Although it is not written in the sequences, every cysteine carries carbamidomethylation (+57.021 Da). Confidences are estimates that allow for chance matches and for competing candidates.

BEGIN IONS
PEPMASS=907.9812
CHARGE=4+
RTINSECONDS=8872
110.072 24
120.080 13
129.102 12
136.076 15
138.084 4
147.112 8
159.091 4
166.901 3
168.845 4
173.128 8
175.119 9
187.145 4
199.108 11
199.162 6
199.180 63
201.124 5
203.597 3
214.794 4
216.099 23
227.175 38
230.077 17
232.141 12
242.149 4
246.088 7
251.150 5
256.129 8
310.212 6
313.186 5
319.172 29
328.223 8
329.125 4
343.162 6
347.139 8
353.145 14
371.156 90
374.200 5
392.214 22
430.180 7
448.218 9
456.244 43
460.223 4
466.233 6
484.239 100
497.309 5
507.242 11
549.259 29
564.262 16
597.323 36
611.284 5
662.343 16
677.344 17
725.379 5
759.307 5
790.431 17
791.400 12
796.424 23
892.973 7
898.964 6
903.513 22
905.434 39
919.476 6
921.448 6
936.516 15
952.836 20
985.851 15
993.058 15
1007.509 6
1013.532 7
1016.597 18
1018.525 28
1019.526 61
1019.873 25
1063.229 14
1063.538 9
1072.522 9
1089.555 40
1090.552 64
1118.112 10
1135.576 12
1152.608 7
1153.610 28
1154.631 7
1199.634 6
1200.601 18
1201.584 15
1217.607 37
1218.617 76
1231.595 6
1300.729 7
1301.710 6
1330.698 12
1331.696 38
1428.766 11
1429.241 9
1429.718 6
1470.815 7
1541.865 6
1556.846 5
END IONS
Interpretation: LLTNMTVTNDYQHLLSGSVAGLFHLLLLGN[Deamidated]GSTK [confident, 98%]
Mods: deamidation on N30
Calculated monoisotopic mass: 3627.8971 Da
Share of listed intensity explained: 32%
Bonds covered: 19 of 33
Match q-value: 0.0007
Protein: Armadillo repeat-containing protein 10 (Armc10, Q9D0L7)
Position in protein: 165-198
Species: Mus musculus
Matched peaks:
199.180  a2
1019.526  y29 3+
227.175  b2
110.072  immonium H
392.214  y4
903.513  y9
952.836  y27 3+
1016.597  y10
230.077  GN[Deamidated]G internal
677.344  y7
790.431  y8
564.262  y6
136.076  immonium Y
993.058  y20 2+
985.851  y28 3+
936.516  y19 2+
1063.229  y30 3+
120.080  immonium F
129.102  y1-H2O
1428.766  y27 2+
507.242  y5
328.223  b3
147.112  y1
347.139  TNM internal
1300.729  y12
1470.815  y14
310.212  b3-H2O
1541.865  y15
343.162  LGN[Deamidated]G internal
374.200  y4-H2O
242.149  AGL internal
460.223  LTNM internal
329.125  TNM-H2O internal

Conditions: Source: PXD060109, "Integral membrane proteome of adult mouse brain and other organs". Taxon: Mus musculus. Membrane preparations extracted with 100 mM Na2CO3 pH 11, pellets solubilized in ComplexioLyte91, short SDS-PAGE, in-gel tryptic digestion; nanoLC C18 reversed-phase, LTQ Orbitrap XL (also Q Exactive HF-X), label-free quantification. Recorded for this sample: genotype: wild type; material: spleen; extract: integral membrane fraction (carbonate-extracted); time: adult. Protease for the digest: trypsin.